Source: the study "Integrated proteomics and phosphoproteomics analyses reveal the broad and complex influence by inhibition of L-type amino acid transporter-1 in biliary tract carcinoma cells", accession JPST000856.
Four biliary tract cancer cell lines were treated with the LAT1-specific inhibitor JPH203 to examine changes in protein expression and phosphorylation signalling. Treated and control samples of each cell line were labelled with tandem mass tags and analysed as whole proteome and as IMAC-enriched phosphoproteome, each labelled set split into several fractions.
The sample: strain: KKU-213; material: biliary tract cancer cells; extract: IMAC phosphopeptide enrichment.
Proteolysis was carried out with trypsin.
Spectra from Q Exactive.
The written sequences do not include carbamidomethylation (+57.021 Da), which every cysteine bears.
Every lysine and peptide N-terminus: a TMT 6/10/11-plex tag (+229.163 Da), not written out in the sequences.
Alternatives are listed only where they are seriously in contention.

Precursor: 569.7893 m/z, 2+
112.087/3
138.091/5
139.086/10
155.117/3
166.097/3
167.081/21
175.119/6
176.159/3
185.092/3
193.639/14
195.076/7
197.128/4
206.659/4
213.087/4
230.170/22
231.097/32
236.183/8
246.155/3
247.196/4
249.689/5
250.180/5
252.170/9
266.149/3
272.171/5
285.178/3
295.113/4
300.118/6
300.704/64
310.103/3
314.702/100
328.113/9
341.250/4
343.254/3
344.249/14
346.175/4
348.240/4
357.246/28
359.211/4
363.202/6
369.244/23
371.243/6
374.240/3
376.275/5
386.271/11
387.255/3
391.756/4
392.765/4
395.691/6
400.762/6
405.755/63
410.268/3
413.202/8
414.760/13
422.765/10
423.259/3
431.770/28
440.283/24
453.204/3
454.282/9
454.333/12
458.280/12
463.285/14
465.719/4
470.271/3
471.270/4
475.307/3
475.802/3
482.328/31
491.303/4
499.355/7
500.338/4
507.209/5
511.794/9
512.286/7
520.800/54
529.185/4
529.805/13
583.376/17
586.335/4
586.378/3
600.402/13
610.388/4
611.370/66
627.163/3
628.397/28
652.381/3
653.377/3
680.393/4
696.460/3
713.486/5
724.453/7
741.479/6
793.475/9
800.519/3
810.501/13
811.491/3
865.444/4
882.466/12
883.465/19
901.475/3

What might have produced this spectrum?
{"RLEIS(+79.97)PD": "95%"}

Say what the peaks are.
231.097 y2
386.271 b1
499.355 b2
628.397 b3
741.479 b4
371.243 b4++
213.087 y2-H2O
300.118 y3-H3PO4
413.202 y4-H3PO4
482.328 b2-NH3
610.388 b3-H2O
611.370 b3-NH3
724.453 b4-NH3
810.501 b5-H3PO4
405.755 b5-H3PO4++
454.282 b6-H3PO4++
600.402 a3
713.486 a4
520.800 precursor-H3PO4++
112.087 imm R-NH3
230.170 cleaved tag